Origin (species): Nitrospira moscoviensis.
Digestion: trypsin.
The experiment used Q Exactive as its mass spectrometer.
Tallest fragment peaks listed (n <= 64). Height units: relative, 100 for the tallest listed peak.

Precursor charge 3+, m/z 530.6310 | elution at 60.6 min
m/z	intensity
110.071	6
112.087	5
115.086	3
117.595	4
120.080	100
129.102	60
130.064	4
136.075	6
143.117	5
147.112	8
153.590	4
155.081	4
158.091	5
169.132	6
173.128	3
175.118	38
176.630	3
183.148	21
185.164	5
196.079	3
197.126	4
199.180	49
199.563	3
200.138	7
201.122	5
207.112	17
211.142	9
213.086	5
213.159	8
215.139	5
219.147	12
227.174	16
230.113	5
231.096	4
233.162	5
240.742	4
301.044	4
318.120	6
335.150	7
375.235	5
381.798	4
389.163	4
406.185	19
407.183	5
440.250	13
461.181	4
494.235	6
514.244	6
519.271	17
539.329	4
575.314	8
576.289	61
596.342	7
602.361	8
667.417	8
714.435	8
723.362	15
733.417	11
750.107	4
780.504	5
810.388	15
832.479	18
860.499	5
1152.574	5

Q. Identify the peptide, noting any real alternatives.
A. VKPITGALSFGLAC(cam)R
Estimated confidence: 0.98
Next best: none found

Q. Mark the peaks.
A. {"120.080": "imm F", "576.289": "y5", "175.118": "y1", "406.185": "y3", "519.271": "y4", "810.388": "y7", "723.362": "y6", "440.250": "PITGA internal", "211.142": "b2-NH3", "667.417": "b7", "335.150": "y2", "318.120": "y2-NH3", "158.091": "y1-NH3", "780.504": "b8", "201.122": "LS internal", "230.113": "TGA internal", "1152.574": "y11", "215.139": "IT internal", "112.087": "imm R-NH3", "389.163": "y3-NH3", "173.128": "LS-CO internal"}

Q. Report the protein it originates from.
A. AAA+ ATPase domain-containing protein (NITMOv2_2237, A0A0K2GCH9), residues 115 to 129.